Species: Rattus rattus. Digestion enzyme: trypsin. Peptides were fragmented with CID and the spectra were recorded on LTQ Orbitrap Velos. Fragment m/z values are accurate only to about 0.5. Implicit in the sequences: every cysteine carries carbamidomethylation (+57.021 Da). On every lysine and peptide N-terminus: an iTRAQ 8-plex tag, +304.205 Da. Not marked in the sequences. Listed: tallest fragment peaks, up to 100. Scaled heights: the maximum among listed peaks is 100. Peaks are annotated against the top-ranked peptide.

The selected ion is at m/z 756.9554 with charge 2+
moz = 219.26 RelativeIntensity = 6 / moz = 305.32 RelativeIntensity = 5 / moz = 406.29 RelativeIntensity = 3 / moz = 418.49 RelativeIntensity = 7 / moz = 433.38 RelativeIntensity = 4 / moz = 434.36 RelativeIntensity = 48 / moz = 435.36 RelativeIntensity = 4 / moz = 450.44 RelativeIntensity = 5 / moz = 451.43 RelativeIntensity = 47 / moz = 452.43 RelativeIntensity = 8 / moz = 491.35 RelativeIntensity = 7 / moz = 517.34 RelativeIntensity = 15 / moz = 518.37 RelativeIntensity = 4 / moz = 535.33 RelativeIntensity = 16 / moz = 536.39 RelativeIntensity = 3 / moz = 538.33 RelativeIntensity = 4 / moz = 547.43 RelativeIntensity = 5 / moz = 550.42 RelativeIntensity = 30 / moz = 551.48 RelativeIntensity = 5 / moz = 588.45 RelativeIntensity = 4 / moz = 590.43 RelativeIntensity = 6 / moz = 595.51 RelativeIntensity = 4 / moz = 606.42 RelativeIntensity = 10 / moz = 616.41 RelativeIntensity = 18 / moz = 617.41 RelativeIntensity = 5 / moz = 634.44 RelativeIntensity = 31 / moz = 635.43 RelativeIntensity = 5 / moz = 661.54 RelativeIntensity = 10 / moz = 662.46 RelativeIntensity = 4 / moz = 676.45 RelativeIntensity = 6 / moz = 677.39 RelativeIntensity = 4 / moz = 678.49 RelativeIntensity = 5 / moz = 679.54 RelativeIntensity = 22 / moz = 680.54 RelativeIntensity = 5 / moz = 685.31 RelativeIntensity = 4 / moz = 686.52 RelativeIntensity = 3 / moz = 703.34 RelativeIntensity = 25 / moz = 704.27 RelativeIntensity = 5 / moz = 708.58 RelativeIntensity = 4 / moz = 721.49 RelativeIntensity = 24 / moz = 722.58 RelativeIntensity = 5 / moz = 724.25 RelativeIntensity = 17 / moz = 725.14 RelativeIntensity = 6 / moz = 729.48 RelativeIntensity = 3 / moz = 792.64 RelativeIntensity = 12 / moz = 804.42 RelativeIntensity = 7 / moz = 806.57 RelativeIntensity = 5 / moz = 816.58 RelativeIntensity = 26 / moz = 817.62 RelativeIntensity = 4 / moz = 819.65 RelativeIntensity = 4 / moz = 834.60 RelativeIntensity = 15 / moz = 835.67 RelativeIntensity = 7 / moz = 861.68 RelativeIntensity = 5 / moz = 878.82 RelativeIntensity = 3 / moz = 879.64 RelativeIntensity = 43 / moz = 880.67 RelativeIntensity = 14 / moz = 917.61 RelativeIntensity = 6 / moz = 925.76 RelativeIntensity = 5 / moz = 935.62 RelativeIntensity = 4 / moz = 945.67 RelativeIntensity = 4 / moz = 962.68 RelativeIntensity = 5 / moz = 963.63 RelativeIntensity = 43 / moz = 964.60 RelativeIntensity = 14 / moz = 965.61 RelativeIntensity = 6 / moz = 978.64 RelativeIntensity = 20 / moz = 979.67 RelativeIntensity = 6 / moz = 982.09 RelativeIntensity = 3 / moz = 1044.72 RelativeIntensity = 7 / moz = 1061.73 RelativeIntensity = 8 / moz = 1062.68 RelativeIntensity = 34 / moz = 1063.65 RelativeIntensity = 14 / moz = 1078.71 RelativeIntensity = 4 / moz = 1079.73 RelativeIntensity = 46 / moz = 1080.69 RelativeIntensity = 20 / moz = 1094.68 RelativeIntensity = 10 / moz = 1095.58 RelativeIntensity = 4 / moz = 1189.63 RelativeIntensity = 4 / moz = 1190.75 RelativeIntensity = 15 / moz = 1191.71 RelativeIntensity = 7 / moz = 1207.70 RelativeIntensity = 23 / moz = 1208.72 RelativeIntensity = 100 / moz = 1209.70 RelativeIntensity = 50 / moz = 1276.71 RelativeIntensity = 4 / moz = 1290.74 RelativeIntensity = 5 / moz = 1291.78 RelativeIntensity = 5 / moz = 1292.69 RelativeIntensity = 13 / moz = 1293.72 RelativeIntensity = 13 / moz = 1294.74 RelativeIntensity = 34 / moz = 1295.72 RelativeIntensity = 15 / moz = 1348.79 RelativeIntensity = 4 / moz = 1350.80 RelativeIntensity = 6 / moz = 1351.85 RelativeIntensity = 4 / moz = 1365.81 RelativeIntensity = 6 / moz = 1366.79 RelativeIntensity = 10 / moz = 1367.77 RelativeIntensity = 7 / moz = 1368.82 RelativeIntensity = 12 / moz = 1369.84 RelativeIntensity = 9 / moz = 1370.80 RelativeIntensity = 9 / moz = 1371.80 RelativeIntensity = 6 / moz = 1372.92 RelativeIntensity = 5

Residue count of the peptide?
The peptide has 8 residues.

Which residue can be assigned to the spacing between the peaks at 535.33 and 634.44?
Delta = 99.11; match: valine (V) (residue mass 99.07).

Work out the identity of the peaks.
406.29 -> a1, 433.38 -> y1-H2O, 434.36 -> b1, 435.36 -> b1 isotope, 451.43 -> y1, 452.43 -> y1 isotope, 517.34 -> b2-H2O, 535.33 -> b2, 536.39 -> b2 isotope, 550.42 -> y2, 551.48 -> y2 isotope, 606.42 -> a3, 616.41 -> b3-H2O, 617.41 -> b3-H2O isotope, 634.44 -> b3, 635.43 -> b3 isotope, 661.54 -> y3-H2O, 679.54 -> y3, 680.54 -> y3 isotope, 721.49 -> b4, 722.58 -> b4 isotope, 792.64 -> y4, 806.57 -> a5, 816.58 -> b5-H2O, 817.62 -> b5-H2O isotope, 834.60 -> b5, 835.67 -> b5 isotope, 861.68 -> y5-H2O, 879.64 -> y5, 880.67 -> y5 isotope, 935.62 -> a6, 945.67 -> b6-H2O, 963.63 -> b6, 964.60 -> b6 isotope, 978.64 -> y6, 979.67 -> y6 isotope, 1044.72 -> b7-H2O, 1061.73 -> y7-H2O, 1062.68 -> b7, 1063.65 -> b7 isotope, 1079.73 -> y7, 1080.69 -> y7 isotope

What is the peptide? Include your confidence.
ETVSIEVK
Probability correct: 0.99

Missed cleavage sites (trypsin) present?
Count: 0.

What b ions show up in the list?
b1, b2, b3, b4, b5, b6 and b7.